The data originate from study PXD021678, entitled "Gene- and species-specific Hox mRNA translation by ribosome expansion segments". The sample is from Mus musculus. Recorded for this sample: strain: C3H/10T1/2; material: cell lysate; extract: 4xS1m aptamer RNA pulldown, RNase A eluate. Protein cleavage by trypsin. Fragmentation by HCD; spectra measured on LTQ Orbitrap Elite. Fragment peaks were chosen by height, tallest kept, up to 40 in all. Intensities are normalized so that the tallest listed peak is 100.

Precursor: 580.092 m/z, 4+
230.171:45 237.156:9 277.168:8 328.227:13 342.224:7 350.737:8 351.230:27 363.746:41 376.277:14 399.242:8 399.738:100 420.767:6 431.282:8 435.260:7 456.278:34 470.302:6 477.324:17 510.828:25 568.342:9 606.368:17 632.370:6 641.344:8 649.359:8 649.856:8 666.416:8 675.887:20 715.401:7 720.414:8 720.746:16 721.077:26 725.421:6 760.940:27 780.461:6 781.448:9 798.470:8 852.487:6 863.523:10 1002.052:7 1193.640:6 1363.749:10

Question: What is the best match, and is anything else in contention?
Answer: [+229.1629]-SRPLNAVSQDGK[+229.1629]ETK[+229.1629]
Certainty: almost certain, 99%
Alternatives: n/a

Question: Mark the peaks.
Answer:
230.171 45 intact tag
237.156 9 b2^2+
277.168 8 b3-NH3^2+
328.227 13 unknown
342.224 7 b4^2+
350.737 8 unknown
351.230 27 unknown
363.746 41 unknown
376.277 14 y1
399.242 8 b5^2+
399.738 100 unknown
420.767 6 unknown
431.282 8 unknown
435.260 7 unknown
456.278 34 b2-NH3
470.302 6 unknown
477.324 17 y2
510.828 25 y5^2+
568.342 9 y6^2+
606.368 17 y3
632.370 6 y7^2+
641.344 8 unknown
649.359 8 b10^2+
649.856 8 b10^2+ iso1
666.416 8 b4-NH3
675.887 20 y8^2+
715.401 7 unknown
720.414 8 unknown
720.746 16 unknown
721.077 26 unknown
725.421 6 y9^2+
760.940 27 y10^2+
780.461 6 b5-NH3
781.448 9 unknown
798.470 8 unknown
852.487 6 unknown
863.523 10 unknown
1002.052 7 unknown
1193.640 6 unknown
1363.749 10 unknown

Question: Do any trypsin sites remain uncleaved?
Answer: Yes: after K12 (1 in all).

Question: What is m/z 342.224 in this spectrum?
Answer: m/z 342.224 is labelled b4^2+, which refers to the first 4 residues (SRPL), charge 2+.

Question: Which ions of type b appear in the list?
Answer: b2, b4, b5 and b10.